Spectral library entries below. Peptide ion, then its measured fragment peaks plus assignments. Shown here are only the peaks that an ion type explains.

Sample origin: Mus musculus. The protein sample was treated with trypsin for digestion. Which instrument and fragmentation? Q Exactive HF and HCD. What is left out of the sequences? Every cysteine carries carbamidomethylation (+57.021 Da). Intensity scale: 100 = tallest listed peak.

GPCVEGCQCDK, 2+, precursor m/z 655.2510
'127.086' '59' = a2, '129.102' '15' = y1-H2O, '130.086' '7' = y1-NH3, '133.043' '80' = Imm-C(cam), '147.112' '14' = y1, '155.081' '44' = b2, '230.095' '7' = internal-PC-CO, '232.111' '20' = internal-CV-CO, '258.090' '15' = internal-PC, '260.106' '7' = internal-CV
'262.142' '11' = y2, '287.116' '17' = a3, '289.096' '4' = internal-CQ, '297.101' '7' = b3-H2O, '315.111' '100' = b3, '346.116' '5' = internal-GCQ, '357.158' '4' = internal-PCV, '386.186' '17' = a4, '414.178' '9' = b4, '422.170' '30' = y3
'532.216' '5' = y4-H2O, '533.204' '15' = y4-NH3, '543.217' '5' = b5, '550.225' '8' = y4, '626.741' '10' = y10++, '710.259' '9' = y5, '767.280' '61' = y6, '878.309' '18' = y7-H2O, '896.322' '67' = y7, '995.390' '43' = y8
'1138.400' '5' = y9-NH3, '1155.424' '26' = y9
ID confidence: confident

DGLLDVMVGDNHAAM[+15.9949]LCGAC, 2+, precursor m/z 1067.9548
'133.043' '15' = Imm-C(cam), '145.061' '13' = a2, '179.048' '88' = y1, '250.086' '19' = y2, '258.145' '21' = a3, '286.139' '100' = b3, '289.095' '31' = y3-H2O, '307.106' '19' = y3, '331.141' '33' = internal-LCG, '399.223' '19' = b4
'467.136' '30' = y4, '496.242' '18' = b5-H2O, '514.253' '34' = b5, '580.226' '12' = y5, '613.322' '22' = b6, '744.362' '19' = b7, '1228.473' '16' = y12-CH4SO, '1292.477' '22' = y12, '1391.547' '11' = y13, '1458.599' '11' = y14-CH4SO
'1522.575' '13' = y14
ID confidence: confident

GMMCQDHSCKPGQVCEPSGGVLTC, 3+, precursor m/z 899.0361
'133.043' '16' = Imm-C(cam), '161.074' '3' = a2, '179.048' '100' = y1, '187.143' '3' = internal-LT-CO, '189.069' '3' = b2, '214.118' '2' = internal-GGV, '215.139' '8' = internal-LT, '262.084' '10' = y2-H2O, '280.095' '100' = y2, '283.139' '9' = internal-PGQ
'290.080' '7' = internal-CE, '299.133' '5' = internal-PSGG, '375.168' '13' = y3-H2O, '382.207' '5' = internal-PGQV, '393.178' '12' = y3, '398.200' '6' = internal-PSGGV, '404.122' '2' = internal-CQD, '511.290' '5' = internal-PSGGVL, '671.279' '5' = internal-PGQVCE, '772.366' '3' = y8-H2O
'790.380' '4' = y8, '860.283' '6' = b7, '888.837' '3' = b15++, '947.305' '3' = b8, '953.360' '10' = b16++, '1045.407' '2' = b18++, '1093.411' '2' = b20-H2O++, '1093.902' '3' = b20-NH3++, '1102.430' '16' = b20++, '1107.341' '4' = b9
'1142.938' '2' = b21-H2O++, '1143.464' '3' = b21-NH3++, '1151.966' '17' = b21++, '1208.504' '7' = b22++, '1235.444' '6' = b10, '1250.511' '2' = b23-NH3++, '1905.684' '2' = b16
ID confidence: confident